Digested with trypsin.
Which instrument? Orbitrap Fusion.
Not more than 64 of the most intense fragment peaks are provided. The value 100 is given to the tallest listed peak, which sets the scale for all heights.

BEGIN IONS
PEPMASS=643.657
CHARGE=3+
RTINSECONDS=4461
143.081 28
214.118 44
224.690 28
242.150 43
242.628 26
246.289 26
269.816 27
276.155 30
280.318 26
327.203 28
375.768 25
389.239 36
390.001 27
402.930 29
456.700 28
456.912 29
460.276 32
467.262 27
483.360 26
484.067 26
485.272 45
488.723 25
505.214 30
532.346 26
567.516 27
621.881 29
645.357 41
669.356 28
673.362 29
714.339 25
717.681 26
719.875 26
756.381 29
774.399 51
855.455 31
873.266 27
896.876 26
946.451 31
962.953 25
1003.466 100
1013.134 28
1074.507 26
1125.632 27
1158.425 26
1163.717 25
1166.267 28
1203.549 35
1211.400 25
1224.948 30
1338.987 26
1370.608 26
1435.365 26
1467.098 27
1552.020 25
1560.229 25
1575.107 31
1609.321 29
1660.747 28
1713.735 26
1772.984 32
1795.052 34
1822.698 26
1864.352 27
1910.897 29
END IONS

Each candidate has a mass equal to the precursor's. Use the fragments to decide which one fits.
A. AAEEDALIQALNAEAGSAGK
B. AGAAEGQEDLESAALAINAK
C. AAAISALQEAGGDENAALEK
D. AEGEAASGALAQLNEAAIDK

AAAISALQEAGGDENAALEK, option C. Matched fragment ions of the b and y series: 1 for A, 0 for B, 14 for C and 0 for D.

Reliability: 99%
Peak annotations: b2 143.081, b3 214.118, y2 276.155, b4 327.203, y3 389.239, y4 460.276, b6-H2O 467.262, b6 485.272, y6 645.357, y14-NH3 2+ 714.339, y7 774.399, b9 855.455, y9 946.451, y10 1003.466, y11 1074.507, y12 1203.549